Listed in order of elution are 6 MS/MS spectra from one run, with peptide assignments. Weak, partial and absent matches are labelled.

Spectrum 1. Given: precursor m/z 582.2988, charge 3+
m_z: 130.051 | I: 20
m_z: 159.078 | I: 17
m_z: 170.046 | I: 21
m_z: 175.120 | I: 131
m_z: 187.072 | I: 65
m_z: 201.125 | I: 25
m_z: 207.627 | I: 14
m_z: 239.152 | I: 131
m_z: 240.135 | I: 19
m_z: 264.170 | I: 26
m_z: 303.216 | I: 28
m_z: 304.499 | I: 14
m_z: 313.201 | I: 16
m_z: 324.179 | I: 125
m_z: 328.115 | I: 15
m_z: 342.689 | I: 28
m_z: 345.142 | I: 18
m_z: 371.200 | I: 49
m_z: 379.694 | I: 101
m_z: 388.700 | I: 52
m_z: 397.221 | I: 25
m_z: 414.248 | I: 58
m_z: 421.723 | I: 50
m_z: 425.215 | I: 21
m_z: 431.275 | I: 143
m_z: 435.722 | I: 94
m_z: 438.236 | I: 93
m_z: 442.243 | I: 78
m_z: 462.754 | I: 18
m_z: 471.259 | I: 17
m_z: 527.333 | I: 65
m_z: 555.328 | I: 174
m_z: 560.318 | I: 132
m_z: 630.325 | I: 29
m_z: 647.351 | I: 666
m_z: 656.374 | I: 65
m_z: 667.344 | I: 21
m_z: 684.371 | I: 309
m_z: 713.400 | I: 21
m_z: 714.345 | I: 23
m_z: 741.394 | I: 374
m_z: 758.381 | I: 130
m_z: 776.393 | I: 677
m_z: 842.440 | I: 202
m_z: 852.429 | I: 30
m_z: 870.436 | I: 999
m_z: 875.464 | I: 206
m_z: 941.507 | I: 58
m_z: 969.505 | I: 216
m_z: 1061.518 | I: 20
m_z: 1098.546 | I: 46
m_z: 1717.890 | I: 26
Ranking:
- [Carbamidomethyl]-VRELEGEVESEQKR, favoured, 75%
- anything else, outside chance, 25%
Explained peaks:
| m/z | ion |
|---|---|
| 159.078 | int. EG-CO |
| 175.120 | y1 |
| 187.072 | int. EG |
| 207.627 | y3-NH3^2 |
| 303.216 | y2 |
| 313.201 | b2 |
| 324.179 | y5^2 |
| 342.689 | b5^2 |
| 345.142 | int. SEQ |
| 371.200 | b6^2 |
| 379.694 | y6-H2O^2 |
| 388.700 | y6^2 |
| 414.248 | a3 |
| 425.215 | b3-NH3 |
| 431.275 | y3 |
| 435.722 | b7^2 |
| 438.236 | y7^2 |
| 442.243 | b3 |
| 527.333 | a4 |
| 555.328 | b4 |
| 560.318 | y4 |
| 630.325 | y5-NH3 |
| 647.351 | y5 |
| 656.374 | a5 |
| 667.344 | b5-NH3 |
| 684.371 | b5 |
| 713.400 | a6 |
| 741.394 | b6 |
| 758.381 | y6-H2O |
| 776.393 | y6 |
| 842.440 | a7 |
| 852.429 | b7-H2O |
| 870.436 | b7 |
| 875.464 | y7 |
| 941.507 | a8 |
| 969.505 | b8 |
| 1061.518 | y9 |
| 1098.546 | b9 |

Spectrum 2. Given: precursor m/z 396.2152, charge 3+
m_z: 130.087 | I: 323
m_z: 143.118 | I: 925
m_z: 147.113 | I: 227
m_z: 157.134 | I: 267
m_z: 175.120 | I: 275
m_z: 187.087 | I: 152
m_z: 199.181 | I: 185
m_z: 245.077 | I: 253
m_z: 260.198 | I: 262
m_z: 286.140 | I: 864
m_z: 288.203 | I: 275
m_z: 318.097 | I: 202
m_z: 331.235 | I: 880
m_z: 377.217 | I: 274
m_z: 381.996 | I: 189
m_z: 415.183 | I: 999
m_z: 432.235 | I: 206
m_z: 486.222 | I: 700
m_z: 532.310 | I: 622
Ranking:
- [Carbamidomethyl]-LDEAEQLALK, outside chance, 35%
- [Carbamidomethyl]-LDEAEQIALK, outside chance, 35%
- anything else, outside chance, 30%
These differ only by I and L, which have the same mass.
Explained peaks for the first candidate:
| m/z | ion |
|---|---|
| 130.087 | y1-NH3 |
| 143.118 | a1 |
| 147.113 | y1 |
| 245.077 | int. DE |
| 260.198 | y2 |
| 286.140 | b2 |
| 331.235 | y3 |
| 415.183 | b3 |
| 486.222 | b4 |

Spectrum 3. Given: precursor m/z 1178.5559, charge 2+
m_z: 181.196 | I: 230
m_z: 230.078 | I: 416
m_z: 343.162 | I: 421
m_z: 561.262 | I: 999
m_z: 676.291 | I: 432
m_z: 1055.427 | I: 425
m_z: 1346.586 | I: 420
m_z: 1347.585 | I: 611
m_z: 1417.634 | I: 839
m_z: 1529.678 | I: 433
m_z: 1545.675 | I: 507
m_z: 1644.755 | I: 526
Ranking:
- NDLQLQVQAEQDNLADAE[Carbamidomethyl]ER, outside chance, 20%
- NDLQLQVQAEQDNLADAEE[Carbamidomethyl]R, outside chance, 20%
- anything else, uncertain, 60%
The site of the modification is ambiguous.
Explained peaks for the first candidate:
| m/z | ion |
|---|---|
| 230.078 | b2 |
| 343.162 | b3 |
| 561.262 | y4 |
| 676.291 | y5 |
| 1346.586 | y11 |
| 1347.585 | y11+i |
| 1417.634 | y12 |
| 1545.675 | y13 |
| 1644.755 | y14 |

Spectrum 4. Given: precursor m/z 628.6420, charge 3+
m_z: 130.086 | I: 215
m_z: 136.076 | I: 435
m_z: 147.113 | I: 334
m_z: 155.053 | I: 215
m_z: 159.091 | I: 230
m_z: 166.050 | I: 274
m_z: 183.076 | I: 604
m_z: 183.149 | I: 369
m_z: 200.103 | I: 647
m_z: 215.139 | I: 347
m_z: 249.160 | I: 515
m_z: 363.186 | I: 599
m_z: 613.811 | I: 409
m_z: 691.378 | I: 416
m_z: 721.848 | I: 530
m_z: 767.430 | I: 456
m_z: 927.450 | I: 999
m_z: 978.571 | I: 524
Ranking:
- AQELSEWIH[Carbamidomethyl]QLESEK, outside chance, 30%
- AQELSEWIHQLE[Carbamidomethyl]SEK, outside chance, 5%
- anything else, favoured, 65%
The site of the modification is ambiguous.
Explained peaks for the first candidate:
| m/z | ion |
|---|---|
| 130.086 | y1-NH3 |
| 147.113 | y1 |
| 159.091 | imm. W |
| 183.076 | b2-NH3 |
| 200.103 | b2 |
| 363.186 | y3 |
| 613.811 | y9^2 |
| 721.848 | y11^2 |
| 927.450 | y7 |

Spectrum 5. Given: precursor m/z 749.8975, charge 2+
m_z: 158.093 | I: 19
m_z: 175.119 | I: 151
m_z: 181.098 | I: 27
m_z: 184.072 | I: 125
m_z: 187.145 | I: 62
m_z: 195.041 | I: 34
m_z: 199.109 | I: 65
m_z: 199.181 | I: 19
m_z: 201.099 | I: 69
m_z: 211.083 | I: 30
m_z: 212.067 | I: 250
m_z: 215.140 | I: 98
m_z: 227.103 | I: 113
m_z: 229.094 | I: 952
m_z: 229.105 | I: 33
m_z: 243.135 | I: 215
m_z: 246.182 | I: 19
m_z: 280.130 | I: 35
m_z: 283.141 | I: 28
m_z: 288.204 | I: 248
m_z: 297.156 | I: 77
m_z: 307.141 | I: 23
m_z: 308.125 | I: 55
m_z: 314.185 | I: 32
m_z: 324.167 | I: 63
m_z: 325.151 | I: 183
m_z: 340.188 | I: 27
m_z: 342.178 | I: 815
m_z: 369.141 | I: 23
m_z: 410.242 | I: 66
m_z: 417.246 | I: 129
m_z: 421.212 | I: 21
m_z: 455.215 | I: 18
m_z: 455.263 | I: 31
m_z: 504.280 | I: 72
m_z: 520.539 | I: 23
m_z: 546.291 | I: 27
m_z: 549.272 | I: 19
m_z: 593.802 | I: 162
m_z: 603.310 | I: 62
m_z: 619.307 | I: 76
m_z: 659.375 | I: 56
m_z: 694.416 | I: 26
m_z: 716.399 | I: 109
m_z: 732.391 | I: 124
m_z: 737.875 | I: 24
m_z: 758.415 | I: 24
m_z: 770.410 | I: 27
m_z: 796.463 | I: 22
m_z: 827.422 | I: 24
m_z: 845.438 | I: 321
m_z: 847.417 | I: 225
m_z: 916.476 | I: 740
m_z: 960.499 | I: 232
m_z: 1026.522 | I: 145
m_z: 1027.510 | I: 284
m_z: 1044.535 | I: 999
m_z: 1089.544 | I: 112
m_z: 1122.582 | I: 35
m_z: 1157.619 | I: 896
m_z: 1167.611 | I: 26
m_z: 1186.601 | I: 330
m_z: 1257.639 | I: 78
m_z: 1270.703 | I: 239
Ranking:
- NNLLQAELE[Carbamidomethyl]ELR, uncertain, 50%
- NNLLQAE[Carbamidomethyl]LEELR, outside chance, 25%
- anything else, outside chance, 25%
The site of the modification is ambiguous.
Explained peaks for the first candidate:
| m/z | ion |
|---|---|
| 158.093 | y1-NH3 |
| 175.119 | y1 |
| 201.099 | a2 |
| 211.083 | b2-H2O |
| 212.067 | b2-NH3 |
| 215.140 | int. EL-CO |
| 229.094 | b2 |
| 243.135 | int. EL |
| 288.204 | y2 |
| 314.185 | a3 |
| 324.167 | b3-H2O |
| 325.151 | b3-NH3 |
| 342.178 | b3 |
| 417.246 | y3 |
| 455.263 | b4 |
| 603.310 | y4 |
| 716.399 | y5 |
| 827.422 | y6-H2O |
| 845.438 | y6 |
| 916.476 | y7 |
| 1026.522 | y8-H2O |
| 1027.510 | y8-NH3 |
| 1044.535 | y8 |
| 1157.619 | y9 |
| 1270.703 | y10 |

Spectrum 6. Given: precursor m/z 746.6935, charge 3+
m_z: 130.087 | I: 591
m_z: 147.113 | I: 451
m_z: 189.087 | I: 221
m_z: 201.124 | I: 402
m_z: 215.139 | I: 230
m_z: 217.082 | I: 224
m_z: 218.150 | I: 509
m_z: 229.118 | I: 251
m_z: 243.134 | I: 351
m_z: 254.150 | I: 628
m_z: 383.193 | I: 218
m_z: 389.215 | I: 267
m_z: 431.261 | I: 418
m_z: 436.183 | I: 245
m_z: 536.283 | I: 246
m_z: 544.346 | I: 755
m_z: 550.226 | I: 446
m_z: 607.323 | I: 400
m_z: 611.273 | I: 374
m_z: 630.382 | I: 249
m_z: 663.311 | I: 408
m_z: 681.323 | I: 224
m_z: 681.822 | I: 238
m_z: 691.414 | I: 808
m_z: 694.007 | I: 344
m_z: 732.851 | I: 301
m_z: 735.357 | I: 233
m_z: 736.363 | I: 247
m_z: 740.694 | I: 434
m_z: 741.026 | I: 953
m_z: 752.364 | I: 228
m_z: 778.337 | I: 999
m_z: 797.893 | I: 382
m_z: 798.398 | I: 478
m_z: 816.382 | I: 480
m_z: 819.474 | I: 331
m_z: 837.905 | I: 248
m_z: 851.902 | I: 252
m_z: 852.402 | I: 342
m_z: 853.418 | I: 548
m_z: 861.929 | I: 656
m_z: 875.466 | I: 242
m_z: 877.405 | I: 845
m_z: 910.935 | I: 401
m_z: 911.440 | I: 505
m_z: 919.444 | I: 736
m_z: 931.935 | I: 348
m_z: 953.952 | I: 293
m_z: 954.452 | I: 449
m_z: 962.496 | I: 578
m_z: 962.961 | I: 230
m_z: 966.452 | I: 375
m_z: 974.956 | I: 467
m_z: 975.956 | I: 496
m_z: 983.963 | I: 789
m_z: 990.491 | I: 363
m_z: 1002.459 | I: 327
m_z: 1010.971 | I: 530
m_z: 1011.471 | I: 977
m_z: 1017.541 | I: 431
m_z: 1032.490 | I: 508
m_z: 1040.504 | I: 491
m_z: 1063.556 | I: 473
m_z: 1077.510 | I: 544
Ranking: not identified

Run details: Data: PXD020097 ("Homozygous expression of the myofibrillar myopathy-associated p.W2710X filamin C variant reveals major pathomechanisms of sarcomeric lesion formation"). The sample originates from Mus musculus. Peptides were generated by digestion with trypsin. Spectrometer: Q Exactive.